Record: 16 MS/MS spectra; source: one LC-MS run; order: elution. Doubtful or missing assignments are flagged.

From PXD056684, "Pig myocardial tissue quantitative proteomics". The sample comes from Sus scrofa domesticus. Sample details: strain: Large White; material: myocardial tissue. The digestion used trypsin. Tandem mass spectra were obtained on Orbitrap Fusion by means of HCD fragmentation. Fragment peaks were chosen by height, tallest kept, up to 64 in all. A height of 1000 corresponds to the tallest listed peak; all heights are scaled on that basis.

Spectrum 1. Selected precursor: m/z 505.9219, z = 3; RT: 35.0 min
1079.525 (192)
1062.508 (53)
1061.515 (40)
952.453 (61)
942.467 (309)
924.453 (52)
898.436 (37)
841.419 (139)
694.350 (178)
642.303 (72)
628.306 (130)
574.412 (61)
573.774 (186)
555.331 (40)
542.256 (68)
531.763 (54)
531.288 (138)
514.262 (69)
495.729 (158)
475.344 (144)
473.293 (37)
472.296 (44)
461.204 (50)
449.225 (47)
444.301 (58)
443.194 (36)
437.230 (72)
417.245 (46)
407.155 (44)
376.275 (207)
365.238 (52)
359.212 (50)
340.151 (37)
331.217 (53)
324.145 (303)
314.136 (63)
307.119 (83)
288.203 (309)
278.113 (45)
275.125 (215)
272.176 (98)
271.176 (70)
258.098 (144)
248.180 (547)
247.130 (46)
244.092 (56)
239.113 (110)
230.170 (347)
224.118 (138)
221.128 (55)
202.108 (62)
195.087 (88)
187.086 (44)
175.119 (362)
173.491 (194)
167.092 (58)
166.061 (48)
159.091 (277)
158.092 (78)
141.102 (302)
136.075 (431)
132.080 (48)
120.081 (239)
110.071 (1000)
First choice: unidentified

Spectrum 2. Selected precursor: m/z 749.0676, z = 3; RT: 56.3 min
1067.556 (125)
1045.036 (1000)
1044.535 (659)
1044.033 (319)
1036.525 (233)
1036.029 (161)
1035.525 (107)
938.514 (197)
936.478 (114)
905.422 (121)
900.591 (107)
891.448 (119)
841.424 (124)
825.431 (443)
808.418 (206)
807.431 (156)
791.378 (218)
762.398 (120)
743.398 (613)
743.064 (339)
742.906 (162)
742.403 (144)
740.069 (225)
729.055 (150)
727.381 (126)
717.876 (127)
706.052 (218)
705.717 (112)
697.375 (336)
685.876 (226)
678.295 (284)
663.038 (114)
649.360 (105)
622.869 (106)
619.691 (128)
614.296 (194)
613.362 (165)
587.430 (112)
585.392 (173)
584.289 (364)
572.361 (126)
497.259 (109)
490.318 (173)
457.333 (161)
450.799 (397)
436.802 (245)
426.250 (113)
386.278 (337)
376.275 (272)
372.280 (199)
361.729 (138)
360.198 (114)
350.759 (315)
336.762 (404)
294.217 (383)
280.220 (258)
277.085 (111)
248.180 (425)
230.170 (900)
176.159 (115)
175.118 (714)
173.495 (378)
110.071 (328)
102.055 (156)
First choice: unidentified
Seems to contain ions of: [+229.1629]-M[+15.9949]EGDLNEM[+15.9949]EIQLSHANR [z=3] - y1 (175.118), y3 (360.198), y4 (497.259), y5 (584.289), b4 (678.295), y6 (697.375), b5 (791.378), y7 (825.431), b6 (905.422), y8 (938.514), y9 (1067.556)

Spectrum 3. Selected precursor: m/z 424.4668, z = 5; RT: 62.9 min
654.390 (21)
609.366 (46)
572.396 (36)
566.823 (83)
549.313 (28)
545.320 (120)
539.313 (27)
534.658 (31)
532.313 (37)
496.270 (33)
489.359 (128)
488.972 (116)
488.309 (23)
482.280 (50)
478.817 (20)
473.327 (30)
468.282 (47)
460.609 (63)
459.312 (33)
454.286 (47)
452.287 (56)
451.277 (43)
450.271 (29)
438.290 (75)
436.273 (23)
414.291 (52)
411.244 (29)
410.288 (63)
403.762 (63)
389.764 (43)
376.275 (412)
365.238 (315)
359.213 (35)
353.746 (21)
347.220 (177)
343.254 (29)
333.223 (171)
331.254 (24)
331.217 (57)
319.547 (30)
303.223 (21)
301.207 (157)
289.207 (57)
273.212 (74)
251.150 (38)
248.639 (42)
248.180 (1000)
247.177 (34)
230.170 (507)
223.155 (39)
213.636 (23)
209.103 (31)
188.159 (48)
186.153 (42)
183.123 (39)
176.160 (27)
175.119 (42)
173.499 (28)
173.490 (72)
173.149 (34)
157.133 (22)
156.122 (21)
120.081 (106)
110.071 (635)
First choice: none found

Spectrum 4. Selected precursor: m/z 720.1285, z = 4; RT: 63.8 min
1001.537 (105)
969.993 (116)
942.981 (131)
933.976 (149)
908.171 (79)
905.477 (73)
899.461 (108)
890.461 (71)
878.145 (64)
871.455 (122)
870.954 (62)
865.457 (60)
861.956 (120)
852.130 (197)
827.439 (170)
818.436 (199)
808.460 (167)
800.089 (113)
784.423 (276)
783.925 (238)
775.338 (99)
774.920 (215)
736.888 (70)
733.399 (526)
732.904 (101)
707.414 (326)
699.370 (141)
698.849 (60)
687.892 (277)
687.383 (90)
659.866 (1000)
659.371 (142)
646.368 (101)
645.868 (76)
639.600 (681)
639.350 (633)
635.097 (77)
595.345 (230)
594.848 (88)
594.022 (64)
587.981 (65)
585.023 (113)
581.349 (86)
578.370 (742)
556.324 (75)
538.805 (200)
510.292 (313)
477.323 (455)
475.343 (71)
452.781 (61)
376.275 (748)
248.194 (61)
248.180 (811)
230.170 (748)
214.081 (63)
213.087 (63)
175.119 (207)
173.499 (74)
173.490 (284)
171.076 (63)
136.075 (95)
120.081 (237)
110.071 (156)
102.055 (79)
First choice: unidentified

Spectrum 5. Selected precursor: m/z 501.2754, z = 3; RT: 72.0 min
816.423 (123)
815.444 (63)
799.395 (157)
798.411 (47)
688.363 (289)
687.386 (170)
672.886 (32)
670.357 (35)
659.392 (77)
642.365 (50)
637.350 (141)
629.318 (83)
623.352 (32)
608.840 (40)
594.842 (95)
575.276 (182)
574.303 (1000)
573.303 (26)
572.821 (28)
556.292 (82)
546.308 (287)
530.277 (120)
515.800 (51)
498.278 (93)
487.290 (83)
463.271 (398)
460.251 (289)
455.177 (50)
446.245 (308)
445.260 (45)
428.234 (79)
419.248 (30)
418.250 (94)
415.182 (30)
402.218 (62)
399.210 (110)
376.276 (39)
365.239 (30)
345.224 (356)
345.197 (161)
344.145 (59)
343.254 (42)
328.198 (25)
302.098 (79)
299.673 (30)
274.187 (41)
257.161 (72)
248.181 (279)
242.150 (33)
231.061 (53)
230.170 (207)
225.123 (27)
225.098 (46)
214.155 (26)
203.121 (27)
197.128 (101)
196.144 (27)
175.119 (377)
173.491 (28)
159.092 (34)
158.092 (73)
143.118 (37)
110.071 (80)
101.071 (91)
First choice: [+229.1629]-SEQLQNLGLDR (likely, 65%)
Ion assignments:
816.423 (123) "?"
815.444 (63) "b5"
799.395 (157) "?"
798.411 (47) "b5-NH3"
688.363 (289) "?"
687.386 (170) "b4"
672.886 (32) "?"
670.357 (35) "b4-NH3"
659.392 (77) "a4"
642.365 (50) "?"
637.350 (141) "?"
629.318 (83) "?"
623.352 (32) "?"
608.840 (40) "?"
594.842 (95) "?"
575.276 (182) "?"
574.303 (1000) "b3"
573.303 (26) "?"
572.821 (28) "?"
556.292 (82) "b3-H2O"
546.308 (287) "a3"
530.277 (120) "?"
515.800 (51) "?"
498.278 (93) "?"
487.290 (83) "?"
463.271 (398) "?"
460.251 (289) "y4"
455.177 (50) "?"
446.245 (308) "b2"
445.260 (45) "?"
428.234 (79) "b2-H2O"
419.248 (30) "?"
418.250 (94) "a2"
415.182 (30) "?"
402.218 (62) "?"
399.210 (110) "?"
376.276 (39) "?"
365.239 (30) "?"
345.224 (356) "?"
345.197 (161) "?"
344.145 (59) "?"
343.254 (42) "?"
328.198 (25) "?"
302.098 (79) "?"
299.673 (30) "?"
274.187 (41) "?"
257.161 (72) "?"
248.181 (279) "?"
242.150 (33) "int QL"
231.061 (53) "?"
230.170 (207) "cleaved tag"
225.123 (27) "?"
225.098 (46) "?"
214.155 (26) "int QL-CO"
203.121 (27) "?"
197.128 (101) "?"
196.144 (27) "?"
175.119 (377) "y1"
173.491 (28) "?"
159.092 (34) "?"
158.092 (73) "y1-NH3"
143.118 (37) "?"
110.071 (80) "?"
101.071 (91) "Q immonium"

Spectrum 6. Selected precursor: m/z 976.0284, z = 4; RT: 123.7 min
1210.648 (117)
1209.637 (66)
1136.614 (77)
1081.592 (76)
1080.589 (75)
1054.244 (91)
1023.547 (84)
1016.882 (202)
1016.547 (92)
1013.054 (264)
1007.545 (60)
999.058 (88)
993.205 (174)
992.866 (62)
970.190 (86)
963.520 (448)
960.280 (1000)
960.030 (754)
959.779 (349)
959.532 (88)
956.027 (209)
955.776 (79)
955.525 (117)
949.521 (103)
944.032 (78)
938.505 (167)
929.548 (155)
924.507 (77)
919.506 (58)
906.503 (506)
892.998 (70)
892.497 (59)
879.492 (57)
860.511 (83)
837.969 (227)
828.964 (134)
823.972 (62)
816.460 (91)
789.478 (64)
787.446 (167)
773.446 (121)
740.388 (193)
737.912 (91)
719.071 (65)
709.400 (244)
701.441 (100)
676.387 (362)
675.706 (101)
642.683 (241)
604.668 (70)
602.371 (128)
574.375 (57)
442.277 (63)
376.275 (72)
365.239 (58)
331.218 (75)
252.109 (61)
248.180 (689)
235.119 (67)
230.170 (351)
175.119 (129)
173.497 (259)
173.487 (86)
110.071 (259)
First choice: unidentified

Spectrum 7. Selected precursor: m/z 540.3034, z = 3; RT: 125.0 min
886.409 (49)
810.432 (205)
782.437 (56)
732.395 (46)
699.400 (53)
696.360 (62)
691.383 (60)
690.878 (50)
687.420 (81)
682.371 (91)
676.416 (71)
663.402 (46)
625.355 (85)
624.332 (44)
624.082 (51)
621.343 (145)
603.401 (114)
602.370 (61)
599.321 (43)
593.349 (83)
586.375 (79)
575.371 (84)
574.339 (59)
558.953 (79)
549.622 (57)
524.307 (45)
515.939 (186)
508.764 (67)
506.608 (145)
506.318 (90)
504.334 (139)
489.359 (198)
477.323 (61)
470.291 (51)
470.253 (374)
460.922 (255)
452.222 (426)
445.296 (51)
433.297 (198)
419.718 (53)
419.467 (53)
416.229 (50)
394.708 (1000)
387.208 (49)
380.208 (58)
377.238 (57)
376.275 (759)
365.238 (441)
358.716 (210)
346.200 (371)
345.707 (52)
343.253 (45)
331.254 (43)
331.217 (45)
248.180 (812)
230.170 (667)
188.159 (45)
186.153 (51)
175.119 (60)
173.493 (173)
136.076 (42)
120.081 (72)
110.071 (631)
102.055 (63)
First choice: none found

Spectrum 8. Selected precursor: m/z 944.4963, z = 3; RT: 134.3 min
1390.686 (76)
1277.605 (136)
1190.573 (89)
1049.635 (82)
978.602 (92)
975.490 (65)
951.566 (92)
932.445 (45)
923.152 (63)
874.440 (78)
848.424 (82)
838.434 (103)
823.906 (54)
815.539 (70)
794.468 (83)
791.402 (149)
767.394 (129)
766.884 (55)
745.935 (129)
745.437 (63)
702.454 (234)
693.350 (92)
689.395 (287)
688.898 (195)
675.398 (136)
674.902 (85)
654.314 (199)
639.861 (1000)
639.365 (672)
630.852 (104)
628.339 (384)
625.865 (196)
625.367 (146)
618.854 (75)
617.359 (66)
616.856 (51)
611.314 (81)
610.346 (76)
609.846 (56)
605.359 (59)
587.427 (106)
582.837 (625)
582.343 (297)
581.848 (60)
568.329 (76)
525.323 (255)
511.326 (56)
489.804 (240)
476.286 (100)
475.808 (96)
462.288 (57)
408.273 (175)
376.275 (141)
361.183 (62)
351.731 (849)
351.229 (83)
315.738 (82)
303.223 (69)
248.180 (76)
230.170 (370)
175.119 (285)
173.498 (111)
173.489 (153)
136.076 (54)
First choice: unidentified
Seems to contain ions of: [+229.1629]-K[+229.1629]DLYANNVLSGGTTM[+15.9949]YPGIADR [z=3] - y1 (175.119), y3 (361.183), y6 (628.339), b2 (702.454), y7 (791.402), b3 (815.539), b4 (978.602), b5 (1049.635)

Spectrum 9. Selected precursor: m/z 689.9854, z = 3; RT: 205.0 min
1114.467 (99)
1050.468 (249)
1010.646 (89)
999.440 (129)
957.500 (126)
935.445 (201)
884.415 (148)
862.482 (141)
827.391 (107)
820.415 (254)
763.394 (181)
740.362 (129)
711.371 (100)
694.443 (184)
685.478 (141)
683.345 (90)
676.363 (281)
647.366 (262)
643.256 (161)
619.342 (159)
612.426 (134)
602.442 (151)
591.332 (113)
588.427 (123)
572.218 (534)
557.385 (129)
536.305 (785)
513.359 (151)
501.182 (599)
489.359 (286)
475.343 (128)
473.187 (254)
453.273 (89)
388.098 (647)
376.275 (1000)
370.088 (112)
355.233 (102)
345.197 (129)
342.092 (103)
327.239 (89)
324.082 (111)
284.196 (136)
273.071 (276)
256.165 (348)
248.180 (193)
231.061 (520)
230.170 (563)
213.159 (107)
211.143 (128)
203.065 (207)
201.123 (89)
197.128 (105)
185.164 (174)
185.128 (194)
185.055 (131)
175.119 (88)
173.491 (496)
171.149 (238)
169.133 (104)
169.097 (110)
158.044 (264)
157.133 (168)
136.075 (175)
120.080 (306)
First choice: not identified

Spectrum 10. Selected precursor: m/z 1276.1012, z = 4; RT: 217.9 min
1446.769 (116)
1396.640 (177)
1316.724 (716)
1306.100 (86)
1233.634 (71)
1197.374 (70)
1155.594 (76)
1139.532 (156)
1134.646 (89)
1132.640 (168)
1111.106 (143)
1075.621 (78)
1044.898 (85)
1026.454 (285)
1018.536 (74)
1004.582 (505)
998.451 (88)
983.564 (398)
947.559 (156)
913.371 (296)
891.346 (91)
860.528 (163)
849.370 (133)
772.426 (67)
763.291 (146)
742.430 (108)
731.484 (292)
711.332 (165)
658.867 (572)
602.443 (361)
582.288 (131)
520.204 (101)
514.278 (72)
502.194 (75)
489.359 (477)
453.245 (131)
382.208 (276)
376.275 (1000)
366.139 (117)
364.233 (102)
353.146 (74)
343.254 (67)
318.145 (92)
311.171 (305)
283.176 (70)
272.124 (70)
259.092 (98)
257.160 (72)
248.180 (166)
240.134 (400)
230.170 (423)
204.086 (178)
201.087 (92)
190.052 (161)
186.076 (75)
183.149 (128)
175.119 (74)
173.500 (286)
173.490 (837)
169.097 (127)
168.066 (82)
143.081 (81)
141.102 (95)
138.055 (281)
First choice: no reliable match

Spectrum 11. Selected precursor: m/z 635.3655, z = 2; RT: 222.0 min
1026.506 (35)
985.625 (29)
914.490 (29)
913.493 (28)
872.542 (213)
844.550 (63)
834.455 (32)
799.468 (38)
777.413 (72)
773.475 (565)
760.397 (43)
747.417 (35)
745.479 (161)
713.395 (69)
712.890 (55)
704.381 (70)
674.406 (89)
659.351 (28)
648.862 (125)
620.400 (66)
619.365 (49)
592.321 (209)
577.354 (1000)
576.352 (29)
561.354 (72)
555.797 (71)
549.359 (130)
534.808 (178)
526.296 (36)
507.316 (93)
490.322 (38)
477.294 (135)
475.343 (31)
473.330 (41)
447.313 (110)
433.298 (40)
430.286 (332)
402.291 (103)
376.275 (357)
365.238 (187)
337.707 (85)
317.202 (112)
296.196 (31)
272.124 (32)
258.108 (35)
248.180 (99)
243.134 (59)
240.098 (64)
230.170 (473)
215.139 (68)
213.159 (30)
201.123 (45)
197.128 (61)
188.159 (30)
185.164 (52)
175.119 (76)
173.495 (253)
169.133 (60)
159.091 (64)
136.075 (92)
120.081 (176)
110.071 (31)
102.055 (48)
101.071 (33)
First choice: unassigned

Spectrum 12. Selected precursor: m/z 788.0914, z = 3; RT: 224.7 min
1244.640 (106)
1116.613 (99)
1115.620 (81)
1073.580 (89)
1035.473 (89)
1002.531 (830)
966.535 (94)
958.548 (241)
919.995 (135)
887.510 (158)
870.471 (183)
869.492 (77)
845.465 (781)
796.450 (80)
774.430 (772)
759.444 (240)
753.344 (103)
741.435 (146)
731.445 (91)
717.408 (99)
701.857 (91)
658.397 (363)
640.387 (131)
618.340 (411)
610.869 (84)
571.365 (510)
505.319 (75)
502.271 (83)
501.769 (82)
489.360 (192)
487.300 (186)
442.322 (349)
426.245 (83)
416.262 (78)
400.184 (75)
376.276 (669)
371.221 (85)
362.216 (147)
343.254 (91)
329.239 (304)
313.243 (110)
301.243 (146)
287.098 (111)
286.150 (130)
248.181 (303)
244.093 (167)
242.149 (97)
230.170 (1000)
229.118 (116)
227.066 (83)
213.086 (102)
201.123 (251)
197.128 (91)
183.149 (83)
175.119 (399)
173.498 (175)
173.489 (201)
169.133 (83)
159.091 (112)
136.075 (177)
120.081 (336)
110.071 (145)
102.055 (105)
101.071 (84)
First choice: not identified
Seems to contain ions of: [+229.1629]-VIESTQDLGNDLAGVMALQR [z=3] - y1 (175.119), y3 (416.262), b2 (442.322), y4 (487.300), b3 (571.365), y5 (618.340), b4 (658.397), y6 (717.408), b5 (759.444), y7 (774.430), y8 (845.465), b6 (887.510), y9 (958.548), b7 (1002.531), y10 (1073.580), b8 (1115.620), y12 (1244.640)

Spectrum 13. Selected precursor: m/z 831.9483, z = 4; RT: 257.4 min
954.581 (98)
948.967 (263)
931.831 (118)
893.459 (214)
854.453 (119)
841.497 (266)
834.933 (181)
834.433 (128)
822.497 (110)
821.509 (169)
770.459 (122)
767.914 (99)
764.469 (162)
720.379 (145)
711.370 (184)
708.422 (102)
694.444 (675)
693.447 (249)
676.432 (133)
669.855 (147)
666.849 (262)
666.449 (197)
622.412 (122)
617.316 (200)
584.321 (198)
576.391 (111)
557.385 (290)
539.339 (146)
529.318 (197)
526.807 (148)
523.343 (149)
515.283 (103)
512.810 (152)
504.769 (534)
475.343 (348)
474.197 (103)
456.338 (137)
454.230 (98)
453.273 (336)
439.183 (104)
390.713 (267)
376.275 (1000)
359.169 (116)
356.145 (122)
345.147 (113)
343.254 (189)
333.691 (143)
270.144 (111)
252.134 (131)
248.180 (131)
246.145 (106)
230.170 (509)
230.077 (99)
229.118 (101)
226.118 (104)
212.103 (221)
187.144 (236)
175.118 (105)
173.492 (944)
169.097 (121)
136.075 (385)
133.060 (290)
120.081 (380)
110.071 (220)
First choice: not identified

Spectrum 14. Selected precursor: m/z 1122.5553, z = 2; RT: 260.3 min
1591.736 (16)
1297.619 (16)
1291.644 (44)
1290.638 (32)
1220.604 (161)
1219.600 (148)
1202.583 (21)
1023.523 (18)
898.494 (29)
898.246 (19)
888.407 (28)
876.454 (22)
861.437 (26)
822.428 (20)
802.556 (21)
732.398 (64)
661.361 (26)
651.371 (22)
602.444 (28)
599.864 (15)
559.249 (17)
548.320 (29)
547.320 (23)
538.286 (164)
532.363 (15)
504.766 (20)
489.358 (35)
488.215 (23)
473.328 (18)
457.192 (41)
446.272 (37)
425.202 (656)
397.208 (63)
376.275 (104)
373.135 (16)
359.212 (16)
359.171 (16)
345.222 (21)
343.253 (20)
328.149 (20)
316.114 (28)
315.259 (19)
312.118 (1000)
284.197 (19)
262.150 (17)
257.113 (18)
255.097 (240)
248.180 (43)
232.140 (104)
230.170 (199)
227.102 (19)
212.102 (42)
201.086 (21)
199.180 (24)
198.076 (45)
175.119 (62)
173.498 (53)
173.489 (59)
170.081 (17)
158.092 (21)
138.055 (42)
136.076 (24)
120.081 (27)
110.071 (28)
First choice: unidentified

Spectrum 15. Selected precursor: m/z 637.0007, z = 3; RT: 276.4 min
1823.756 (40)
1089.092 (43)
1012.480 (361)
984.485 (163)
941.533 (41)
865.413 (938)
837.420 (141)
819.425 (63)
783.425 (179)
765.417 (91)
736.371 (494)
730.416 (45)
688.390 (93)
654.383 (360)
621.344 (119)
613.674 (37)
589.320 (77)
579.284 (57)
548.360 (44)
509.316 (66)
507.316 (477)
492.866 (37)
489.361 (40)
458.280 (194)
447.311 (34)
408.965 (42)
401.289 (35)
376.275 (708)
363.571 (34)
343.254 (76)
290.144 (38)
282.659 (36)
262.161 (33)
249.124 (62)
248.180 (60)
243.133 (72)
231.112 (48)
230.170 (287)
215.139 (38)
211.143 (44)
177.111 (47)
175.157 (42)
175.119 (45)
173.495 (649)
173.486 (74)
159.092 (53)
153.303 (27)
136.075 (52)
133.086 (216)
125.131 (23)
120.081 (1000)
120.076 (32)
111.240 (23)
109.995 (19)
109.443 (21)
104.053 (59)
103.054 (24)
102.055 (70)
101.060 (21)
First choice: unidentified
Seems to contain ions of: [+229.1629]-IDYDEFLEFMK[+229.1629] [z=3] - y1 (376.275), b2 (458.280), y2 (507.316), b3 (621.344), y3 (654.383), b4 (736.371), y4 (783.425), b5 (865.413), b6 (1012.480)

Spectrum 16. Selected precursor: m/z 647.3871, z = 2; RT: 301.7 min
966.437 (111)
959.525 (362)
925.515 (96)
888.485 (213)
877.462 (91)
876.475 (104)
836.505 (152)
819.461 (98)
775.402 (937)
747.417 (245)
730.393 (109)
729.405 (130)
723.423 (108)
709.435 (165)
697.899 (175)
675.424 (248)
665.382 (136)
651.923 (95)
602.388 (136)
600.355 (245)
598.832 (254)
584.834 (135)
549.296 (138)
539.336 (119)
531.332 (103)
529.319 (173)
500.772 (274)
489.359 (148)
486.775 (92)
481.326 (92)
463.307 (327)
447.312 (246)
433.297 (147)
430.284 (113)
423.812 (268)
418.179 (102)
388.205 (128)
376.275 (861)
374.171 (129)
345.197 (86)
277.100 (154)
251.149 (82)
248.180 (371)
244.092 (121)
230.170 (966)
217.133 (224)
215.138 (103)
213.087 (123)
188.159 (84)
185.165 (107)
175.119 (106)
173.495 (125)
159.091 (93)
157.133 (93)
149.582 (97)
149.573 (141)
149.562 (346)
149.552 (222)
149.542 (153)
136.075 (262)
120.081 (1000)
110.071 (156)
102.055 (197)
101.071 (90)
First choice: none found